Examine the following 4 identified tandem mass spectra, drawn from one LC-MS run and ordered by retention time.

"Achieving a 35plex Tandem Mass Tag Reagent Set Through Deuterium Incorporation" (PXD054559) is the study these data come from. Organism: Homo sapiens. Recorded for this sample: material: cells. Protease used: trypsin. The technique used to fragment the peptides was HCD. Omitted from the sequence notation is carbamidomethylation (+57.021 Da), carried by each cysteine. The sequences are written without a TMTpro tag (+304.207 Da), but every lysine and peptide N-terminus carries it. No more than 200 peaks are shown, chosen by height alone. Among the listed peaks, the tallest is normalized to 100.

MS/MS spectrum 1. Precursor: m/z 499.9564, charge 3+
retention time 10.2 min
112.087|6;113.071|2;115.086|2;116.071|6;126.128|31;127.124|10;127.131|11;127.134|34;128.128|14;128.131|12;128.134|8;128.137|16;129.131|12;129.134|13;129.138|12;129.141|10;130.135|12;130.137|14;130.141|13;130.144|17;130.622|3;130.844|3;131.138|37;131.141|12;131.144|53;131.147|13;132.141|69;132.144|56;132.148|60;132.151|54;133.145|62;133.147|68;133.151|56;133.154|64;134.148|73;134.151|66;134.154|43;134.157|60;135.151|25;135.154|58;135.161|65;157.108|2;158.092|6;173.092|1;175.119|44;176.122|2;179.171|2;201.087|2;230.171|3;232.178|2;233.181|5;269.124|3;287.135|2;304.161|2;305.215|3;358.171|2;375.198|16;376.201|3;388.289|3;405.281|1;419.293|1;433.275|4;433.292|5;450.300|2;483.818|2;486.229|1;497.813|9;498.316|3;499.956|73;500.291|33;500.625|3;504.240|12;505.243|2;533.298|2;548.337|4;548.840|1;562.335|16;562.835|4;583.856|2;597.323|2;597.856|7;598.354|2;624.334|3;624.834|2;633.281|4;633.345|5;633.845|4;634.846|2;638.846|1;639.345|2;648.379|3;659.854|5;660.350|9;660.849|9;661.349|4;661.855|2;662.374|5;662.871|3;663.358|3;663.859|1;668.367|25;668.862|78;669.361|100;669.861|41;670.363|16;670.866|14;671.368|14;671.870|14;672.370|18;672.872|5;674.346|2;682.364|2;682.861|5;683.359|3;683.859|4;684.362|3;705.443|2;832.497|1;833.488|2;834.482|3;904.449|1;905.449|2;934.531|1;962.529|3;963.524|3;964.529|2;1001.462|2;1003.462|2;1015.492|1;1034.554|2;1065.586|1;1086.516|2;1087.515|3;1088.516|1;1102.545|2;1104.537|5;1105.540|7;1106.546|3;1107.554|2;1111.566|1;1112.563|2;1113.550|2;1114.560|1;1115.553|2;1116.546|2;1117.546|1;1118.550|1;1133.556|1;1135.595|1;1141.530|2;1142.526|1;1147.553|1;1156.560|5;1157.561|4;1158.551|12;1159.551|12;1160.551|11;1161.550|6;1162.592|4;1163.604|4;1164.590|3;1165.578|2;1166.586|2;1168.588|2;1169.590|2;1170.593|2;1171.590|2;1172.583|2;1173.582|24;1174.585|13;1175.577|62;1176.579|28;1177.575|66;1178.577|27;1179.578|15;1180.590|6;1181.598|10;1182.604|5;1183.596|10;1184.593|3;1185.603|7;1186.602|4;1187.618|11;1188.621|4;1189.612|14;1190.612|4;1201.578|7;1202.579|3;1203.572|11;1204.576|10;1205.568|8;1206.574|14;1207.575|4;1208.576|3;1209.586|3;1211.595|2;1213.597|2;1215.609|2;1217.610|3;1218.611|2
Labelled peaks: 499.956 precursor 3+ | 134.148 reporter | 132.141 reporter | 133.147 reporter | 134.151 reporter | 135.161 reporter | 133.154 reporter | 133.145 reporter | 134.157 reporter | 132.148 reporter | 135.154 reporter | 132.144 reporter | 133.151 reporter | 132.151 reporter | 131.144 reporter | 175.119 y1 | 134.154 reporter | 131.138 reporter | 127.134 reporter | 500.291 precursor 3+ 13C | 126.128 reporter | 135.151 reporter | 130.144 reporter | 128.137 reporter | 562.335 b4 2+ | 375.198 y3 | 130.137 reporter | 128.128 reporter | 131.147 reporter | 130.141 reporter | 129.134 reporter | 131.141 reporter | 129.138 reporter | 504.240 y4 | 130.135 reporter | 129.131 reporter | 128.131 reporter | 127.131 reporter | 129.141 reporter | 127.124 reporter | 497.813 b3 2+ | 128.134 reporter | 597.856 b5 2+ | 158.092 y1-NH3 | 112.087 imm(R-NH3) | 662.374 b6 2+ | 433.292 b2 2+ | 433.275 b1 | 633.281 y5 | 562.835 b4 2+ 13C | 305.215 whole tag | 662.871 b6 2+ 13C | 498.316 b3 2+ 13C | 500.625 precursor 3+ 13C2 | 376.201 y3 13C | 533.298 y6 2+ | 598.354 b5 2+ 13C | 505.243 y4 13C | 287.135 y2-NH3 | 304.161 y2 | 358.171 y3-NH3 | 157.108 y1-H2O | 176.122 y1 13C | 486.229 y4-H2O | 1065.586 y6 | 405.281 a1
Best match: QKEEAER 99%
Modifications: only the fixed ones; Monoisotopic mass: 1496.8444 Da; Bond coverage: 6 of 6; Organism: Homo sapiens

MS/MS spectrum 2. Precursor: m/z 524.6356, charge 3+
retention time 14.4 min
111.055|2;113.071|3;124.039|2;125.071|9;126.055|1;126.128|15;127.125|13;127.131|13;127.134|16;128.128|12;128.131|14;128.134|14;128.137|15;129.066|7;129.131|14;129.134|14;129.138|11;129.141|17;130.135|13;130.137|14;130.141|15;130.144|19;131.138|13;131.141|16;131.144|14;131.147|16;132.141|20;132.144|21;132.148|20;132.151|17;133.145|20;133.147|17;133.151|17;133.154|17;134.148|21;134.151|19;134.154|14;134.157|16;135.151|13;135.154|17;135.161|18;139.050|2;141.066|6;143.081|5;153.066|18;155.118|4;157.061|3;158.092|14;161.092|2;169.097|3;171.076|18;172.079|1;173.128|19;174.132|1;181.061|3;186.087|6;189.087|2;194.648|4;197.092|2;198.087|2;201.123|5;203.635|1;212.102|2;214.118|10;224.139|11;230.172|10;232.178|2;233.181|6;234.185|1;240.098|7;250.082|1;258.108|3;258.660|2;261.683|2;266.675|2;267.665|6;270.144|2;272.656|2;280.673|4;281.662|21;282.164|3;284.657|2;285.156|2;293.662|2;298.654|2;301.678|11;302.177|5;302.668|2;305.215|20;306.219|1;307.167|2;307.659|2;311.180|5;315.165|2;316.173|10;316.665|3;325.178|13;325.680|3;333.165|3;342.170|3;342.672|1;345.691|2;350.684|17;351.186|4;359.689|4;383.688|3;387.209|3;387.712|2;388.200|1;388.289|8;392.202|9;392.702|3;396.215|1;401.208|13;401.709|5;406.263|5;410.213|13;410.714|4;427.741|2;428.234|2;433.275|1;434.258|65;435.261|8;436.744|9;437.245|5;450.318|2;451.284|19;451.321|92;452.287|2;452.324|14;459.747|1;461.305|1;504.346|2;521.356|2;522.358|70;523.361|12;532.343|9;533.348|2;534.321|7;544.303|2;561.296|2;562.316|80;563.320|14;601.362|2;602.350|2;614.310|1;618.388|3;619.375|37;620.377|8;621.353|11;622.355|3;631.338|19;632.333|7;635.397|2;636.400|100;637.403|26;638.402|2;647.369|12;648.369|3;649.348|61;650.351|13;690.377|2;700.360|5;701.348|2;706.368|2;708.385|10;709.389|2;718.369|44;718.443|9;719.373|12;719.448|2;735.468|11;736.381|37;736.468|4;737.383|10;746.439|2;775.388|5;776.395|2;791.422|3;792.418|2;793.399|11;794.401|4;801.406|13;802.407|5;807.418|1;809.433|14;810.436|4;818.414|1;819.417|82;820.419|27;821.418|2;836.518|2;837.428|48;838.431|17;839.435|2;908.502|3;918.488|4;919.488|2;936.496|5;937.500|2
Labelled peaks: 636.400 y3 | 451.321 y1 | 819.417 b5-H2O | 562.316 b2 | 522.358 y2 | 434.258 b1 | 649.348 b3 | 837.428 b5 | 718.369 b4-H2O | 736.381 b4 | 619.375 y3-NH3 | 820.419 b5-H2O 13C | 637.403 y3 13C | 132.144 reporter | 134.148 reporter | 305.215 whole tag | 132.141 reporter | 133.145 reporter | 132.148 reporter | 134.151 reporter | 130.144 reporter | 631.338 b3-H2O | 173.128 TV-CO internal | 171.076 ST-H2O internal | 135.161 reporter | 133.147 reporter | 135.154 reporter | 133.154 reporter | 132.151 reporter | 838.431 b5 13C | 129.141 reporter | 133.151 reporter | 131.141 reporter | 127.134 reporter | 134.157 reporter | 131.147 reporter | 128.137 reporter | 130.141 reporter | 126.128 reporter | 131.144 reporter | 809.433 a5 | 563.320 b2 13C | 134.154 reporter | 130.137 reporter | 129.131 reporter | 128.134 reporter | 158.092 NA-CO internal | 452.324 y1 13C | 129.134 reporter | 128.131 reporter | 127.125 reporter | 127.131 reporter | 135.151 reporter | 650.351 b3 13C | 130.135 reporter | 131.138 reporter | 719.373 b4-H2O 13C | 128.128 reporter | 523.361 y2 13C | 129.138 reporter | 735.468 y4 | 621.353 a3 | 214.118 VN internal | 708.385 a4 | 737.383 b4 13C | 718.443 y4-NH3 | 620.377 y3-NH3 13C | 435.261 b1 13C | 534.321 a2 | 186.087 NA internal | 201.123 TV internal | 936.496 b6 | 406.263 a1 | 810.436 a5 13C | 736.468 y4 13C | 918.488 b6-H2O | 618.388 y3-H2O | 908.502 a6 | 622.355 a3 13C | 719.448 y4-NH3 13C | 504.346 y2-H2O | 709.389 a4 13C | 821.418 b5-H2O 13C2 | 937.500 b6 13C | 261.683 y2 2+ | 161.092 ST-CO internal | 836.518 y5 | 315.165 TVN internal | 544.303 b2-H2O | 189.087 ST internal | 285.156 VNA internal | 839.435 b5 13C2 | 638.402 y3 13C2 | 919.488 b6-H2O 13C | 306.219 whole tag 13C | 174.132 TV-CO internal 13C | 172.079 ST-H2O internal 13C
Best match: EQSSTVNAK 99%
Modifications: only the fixed ones; Monoisotopic mass: 1570.8812 Da; Bond coverage: 8 of 8; Organism: Homo sapiens

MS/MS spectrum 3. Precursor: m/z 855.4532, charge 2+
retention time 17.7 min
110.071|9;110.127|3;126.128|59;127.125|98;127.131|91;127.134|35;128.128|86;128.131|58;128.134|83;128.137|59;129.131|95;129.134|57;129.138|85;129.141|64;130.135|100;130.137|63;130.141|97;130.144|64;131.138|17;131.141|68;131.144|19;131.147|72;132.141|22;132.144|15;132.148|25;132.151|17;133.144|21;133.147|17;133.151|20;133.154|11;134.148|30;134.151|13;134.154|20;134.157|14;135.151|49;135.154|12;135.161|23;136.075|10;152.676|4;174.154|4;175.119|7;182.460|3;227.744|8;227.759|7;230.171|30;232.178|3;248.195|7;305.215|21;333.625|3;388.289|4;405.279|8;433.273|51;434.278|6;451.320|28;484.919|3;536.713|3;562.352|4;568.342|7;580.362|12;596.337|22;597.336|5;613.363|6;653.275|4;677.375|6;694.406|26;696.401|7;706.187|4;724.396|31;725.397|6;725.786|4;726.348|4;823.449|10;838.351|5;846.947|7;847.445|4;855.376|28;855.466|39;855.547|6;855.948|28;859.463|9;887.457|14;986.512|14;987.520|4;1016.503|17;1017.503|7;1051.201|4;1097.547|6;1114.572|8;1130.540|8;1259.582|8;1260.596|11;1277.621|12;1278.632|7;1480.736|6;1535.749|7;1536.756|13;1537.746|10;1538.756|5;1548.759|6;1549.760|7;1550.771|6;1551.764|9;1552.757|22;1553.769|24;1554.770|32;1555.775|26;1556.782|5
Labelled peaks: 130.135 reporter | 127.125 reporter | 130.141 reporter | 129.131 reporter | 127.131 reporter | 128.128 reporter | 129.138 reporter | 128.134 reporter | 131.147 reporter | 131.141 reporter | 130.144 reporter | 129.141 reporter | 130.137 reporter | 128.137 reporter | 126.128 reporter | 128.131 reporter | 129.134 reporter | 433.273 b1 | 135.151 reporter | 127.134 reporter | 724.396 b3 | 134.148 reporter | 451.320 y1 | 694.406 y3 | 132.148 reporter | 135.161 reporter | 132.141 reporter | 596.337 b2 | 305.215 whole tag | 133.144 reporter | 134.154 reporter | 133.151 reporter | 131.144 reporter | 131.138 reporter | 132.151 reporter | 1016.503 b5 | 133.147 reporter | 132.144 reporter | 986.512 y5 | 887.457 b4 | 134.157 reporter | 134.151 reporter | 135.154 reporter | 580.362 y2 | 133.154 reporter | 1260.596 y7-NH3 | 823.449 y4 | 136.075 imm(Y) | 859.463 a4 | 405.279 a1 | 1114.572 y6 | 1259.582 b7 | 1130.540 b6 | 568.342 a2 | 1017.503 b5 13C | 696.401 a3 | 846.947 precursor-NH3 2+ | 1097.547 y6-NH3 | 725.397 b3 13C | 434.278 b1 13C | 677.375 y3-NH3 | 597.336 b2 13C | 562.352 y2-H2O | 987.520 y5 13C | 847.445 precursor-NH3 2+ 13C
Best match: QYQYENEK 99%
Modifications: only the fixed ones; Monoisotopic mass: 1708.8917 Da; Bond coverage: 7 of 7; Organism: Homo sapiens

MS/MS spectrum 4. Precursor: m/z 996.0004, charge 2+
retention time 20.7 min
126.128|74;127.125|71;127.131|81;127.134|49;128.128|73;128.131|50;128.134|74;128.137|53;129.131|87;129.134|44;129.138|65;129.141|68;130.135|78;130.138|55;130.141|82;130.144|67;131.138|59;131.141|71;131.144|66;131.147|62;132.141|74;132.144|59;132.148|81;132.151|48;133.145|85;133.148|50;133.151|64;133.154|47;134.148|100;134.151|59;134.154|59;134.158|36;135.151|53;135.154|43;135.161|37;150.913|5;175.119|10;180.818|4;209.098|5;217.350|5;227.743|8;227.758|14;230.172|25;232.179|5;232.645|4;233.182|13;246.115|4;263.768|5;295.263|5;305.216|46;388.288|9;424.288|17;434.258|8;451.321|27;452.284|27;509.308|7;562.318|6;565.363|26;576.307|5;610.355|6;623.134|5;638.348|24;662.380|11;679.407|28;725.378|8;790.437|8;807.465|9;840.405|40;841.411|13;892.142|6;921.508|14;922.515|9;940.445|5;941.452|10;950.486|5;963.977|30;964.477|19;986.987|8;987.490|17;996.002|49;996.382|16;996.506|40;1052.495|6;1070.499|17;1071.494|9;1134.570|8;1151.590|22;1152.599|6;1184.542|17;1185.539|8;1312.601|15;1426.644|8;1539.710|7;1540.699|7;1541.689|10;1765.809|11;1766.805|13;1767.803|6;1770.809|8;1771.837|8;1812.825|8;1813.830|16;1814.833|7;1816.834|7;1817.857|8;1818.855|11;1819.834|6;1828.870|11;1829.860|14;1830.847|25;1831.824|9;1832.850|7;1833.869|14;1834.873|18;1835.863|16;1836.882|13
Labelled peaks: 134.148 reporter | 129.131 reporter | 133.145 reporter | 130.141 reporter | 132.148 reporter | 127.131 reporter | 130.135 reporter | 132.141 reporter | 128.134 reporter | 126.128 reporter | 128.128 reporter | 131.141 reporter | 127.125 reporter | 129.141 reporter | 130.144 reporter | 131.144 reporter | 129.138 reporter | 133.151 reporter | 131.147 reporter | 134.154 reporter | 134.151 reporter | 131.138 reporter | 132.144 reporter | 130.138 reporter | 128.137 reporter | 135.151 reporter | 133.148 reporter | 128.131 reporter | 127.134 reporter | 996.002 precursor 2+ | 132.151 reporter | 133.154 reporter | 305.216 whole tag | 129.134 reporter | 135.154 reporter | 996.506 precursor 2+ 13C | 840.405 b5 | 135.161 reporter | 134.158 reporter | 679.407 y3 | 452.284 b1 | 451.321 y1 | 565.363 y2 | 638.348 b3 | 1151.590 y7 | 424.288 a1 | 987.490 precursor-NH3 2+ | 1184.542 b8 | 1070.499 b7 | 1312.601 b9 | 921.508 y5 | 841.411 b5 13C | 662.380 y3-NH3 | 941.452 b6 | 922.515 y5 13C | 807.465 y4 | 1071.494 b7 13C | 725.378 b4 | 790.437 y4-NH3 | 1134.570 y7-NH3 | 1185.539 b8 13C | 1426.644 b10 | 1540.699 b11 | 509.308 b2 | 1539.710 y11 | 1152.599 y7 13C | 610.355 a3 | 1052.495 b7-H2O | 576.307 y7 2+
Best match: FGESDTENQNNK 99%
Modifications: only the fixed ones; Monoisotopic mass: 1989.9889 Da; Bond coverage: 11 of 11; Organism: Homo sapiens